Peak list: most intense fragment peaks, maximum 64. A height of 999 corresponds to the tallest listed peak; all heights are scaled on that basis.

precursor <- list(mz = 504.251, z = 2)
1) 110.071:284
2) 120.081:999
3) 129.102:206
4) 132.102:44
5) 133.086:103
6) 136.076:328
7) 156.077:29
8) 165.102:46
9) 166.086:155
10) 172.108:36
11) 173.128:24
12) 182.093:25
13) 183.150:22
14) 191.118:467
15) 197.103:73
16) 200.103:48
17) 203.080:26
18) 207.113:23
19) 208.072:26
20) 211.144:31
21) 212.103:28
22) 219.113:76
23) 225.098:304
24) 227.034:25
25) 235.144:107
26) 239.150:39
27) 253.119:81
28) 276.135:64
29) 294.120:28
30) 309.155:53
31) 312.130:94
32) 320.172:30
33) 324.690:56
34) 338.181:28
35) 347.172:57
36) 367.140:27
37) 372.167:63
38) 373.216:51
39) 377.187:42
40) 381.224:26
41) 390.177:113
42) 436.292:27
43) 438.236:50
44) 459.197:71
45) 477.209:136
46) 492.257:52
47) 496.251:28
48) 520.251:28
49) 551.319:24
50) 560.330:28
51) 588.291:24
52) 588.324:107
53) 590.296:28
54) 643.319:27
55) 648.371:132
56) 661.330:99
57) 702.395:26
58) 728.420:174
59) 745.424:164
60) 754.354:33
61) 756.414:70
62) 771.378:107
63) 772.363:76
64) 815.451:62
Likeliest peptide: AFQAISHSF (almost certain)
Mods: none | Theoretical neutral mass: 1006.4872 Da | Intensity explained: 59% | Cleavages seen: 7 of 8 | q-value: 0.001 | Protein match: Sorting nexin-33 (SNX33, Q8WV41) | Residues: 420-428
Fragment ions:
- 110.071: imm. H
- 120.081: imm. F
- 166.086: y1
- 172.108: internal QA-28
- 191.118: a2
- 197.103: internal SH-28
- 200.103: internal QA
- 219.113: b2
- 225.098: internal SH
- 253.119: y2
- 276.135: internal FQ
- 294.120: internal SHS-18
- 312.130: internal SHS
- 320.172: internal ISH-18
- 338.181: internal ISH
- 347.172: b3
- 372.167: y3-18
- 390.177: y3
- 459.197: y4-18
- 477.209: y4
- 590.296: y5
- 643.319: y6-18
- 661.330: y6
- 771.378: y7-18
- 772.363: y7-17

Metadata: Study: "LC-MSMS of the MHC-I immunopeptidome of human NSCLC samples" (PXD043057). This sample is of Homo sapiens origin. Sample conditions: material: lung tumor tissue; clinical group: non-small cell lung carcinoma; extract: MHC class I immunoprecipitation (W6/32), eluted peptides. Peptides analyzed as is, no protease digest. What were the spectra measured on? orbitrap.